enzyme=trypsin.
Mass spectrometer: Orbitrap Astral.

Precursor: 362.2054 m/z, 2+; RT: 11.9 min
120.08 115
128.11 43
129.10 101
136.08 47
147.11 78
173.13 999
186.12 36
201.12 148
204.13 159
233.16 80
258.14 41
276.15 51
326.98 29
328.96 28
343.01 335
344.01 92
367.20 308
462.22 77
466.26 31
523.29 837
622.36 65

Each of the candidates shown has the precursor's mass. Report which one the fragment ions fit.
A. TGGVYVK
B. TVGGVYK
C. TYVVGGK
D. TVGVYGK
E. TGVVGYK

D, peptide TVGVYGK. Tally of matched b and y ions: 2 for A, 6 for B, 3 for C, 8 for D and 5 for E.

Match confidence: 99%
Fragment matches: [(129.10, "y1-H2O"), (136.08, "imm Y"), (147.11, "y1"), (173.13, "a2"), (186.12, "y2-H2O"), (201.12, "b2"), (204.13, "y2"), (258.14, "b3"), (367.20, "y3"), (466.26, "y4"), (523.29, "y5"), (622.36, "y6")]